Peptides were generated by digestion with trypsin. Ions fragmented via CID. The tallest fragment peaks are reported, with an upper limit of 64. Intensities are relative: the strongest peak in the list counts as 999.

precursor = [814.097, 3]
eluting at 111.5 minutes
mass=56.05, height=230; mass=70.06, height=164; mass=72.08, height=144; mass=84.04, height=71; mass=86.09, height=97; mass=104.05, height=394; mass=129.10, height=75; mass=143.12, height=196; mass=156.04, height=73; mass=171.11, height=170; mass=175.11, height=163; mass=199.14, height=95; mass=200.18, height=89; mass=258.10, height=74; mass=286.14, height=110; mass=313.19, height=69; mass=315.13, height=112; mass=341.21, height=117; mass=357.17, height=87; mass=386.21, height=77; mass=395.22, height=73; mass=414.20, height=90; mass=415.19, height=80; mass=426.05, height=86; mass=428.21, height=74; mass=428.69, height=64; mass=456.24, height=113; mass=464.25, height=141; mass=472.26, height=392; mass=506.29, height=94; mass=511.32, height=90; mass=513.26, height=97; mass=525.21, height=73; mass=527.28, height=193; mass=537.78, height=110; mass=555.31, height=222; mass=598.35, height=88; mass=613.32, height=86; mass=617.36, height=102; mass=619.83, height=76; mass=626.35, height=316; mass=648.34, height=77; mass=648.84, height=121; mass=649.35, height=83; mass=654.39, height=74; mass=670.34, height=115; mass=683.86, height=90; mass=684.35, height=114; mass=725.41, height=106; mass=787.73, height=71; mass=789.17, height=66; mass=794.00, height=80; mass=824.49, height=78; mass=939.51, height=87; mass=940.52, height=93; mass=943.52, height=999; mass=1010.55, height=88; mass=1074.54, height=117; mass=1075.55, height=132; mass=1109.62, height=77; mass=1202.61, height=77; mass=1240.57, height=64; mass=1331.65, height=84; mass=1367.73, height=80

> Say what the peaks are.
y_5 (617.36); y_8 +PQT (943.52); y_8++ (472.26); y_9 +M (1074.54); y_9++ (537.78); y_11 +GA (1202.61); y_12 +E (1331.65); b_2 +AV (171.11); b_3 +D (286.14); b_5 +GA (414.20); b_6 +L (527.28); b_7 +V (626.35); b_8 +V (725.41); b_9 +V (824.49); b_10 +D (939.51); b_11 +A (1010.55); b_12 +V (1109.62); a_2 (143.12); a_7 (598.35); internal VV (199.14); internal DGAL (357.17); imm P (70.06); imm V (72.08); imm E-H2O (84.04); imm L/I (86.09); imm M (104.05); b_10 13C (940.52); y_9 13C (1075.55)

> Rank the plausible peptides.
AVDGALVVVDAVEGAMPQTETVLR (0.99)

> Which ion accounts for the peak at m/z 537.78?
Identity of m/z 537.78: y_9++ - the last 9 residues (MPQTETVLR), charge 2+.

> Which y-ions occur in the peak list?
y5, y8, y9, y11 and y12.

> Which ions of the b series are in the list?
b2, b3, b5, b6, b7, b8, b9, b10, b11 and b12.

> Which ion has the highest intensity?
The signal at m/z 943.52 corresponds to y_8, namely the last 8 residues (PQTETVLR), charge 1+.